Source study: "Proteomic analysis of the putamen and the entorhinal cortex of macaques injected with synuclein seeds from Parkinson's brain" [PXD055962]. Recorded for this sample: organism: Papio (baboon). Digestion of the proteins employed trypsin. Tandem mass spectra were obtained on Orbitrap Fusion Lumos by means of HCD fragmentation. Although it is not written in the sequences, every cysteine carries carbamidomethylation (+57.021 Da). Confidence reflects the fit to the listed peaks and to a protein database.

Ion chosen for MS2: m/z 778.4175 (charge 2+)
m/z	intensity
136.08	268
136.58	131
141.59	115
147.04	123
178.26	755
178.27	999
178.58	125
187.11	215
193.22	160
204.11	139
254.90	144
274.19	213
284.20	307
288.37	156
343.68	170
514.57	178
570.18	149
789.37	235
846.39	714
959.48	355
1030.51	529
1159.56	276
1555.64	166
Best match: AVLLEALGSPSEDVR, probability 99%
Modifications: none; Formula: C67H114N18O24; Precursor mass error: -3.1 ppm; Source protein: Cullin associated and neddylation dissociated 2 (putative) (CAND2, A0A096N1Q0); Measured neutral mass: 1554.820 Da
Fragment ions: y2 = 274.19; b3 = 284.20; y7 = 789.37; y8 = 846.39; y9 = 959.48; y10 = 1030.51; y11 = 1159.56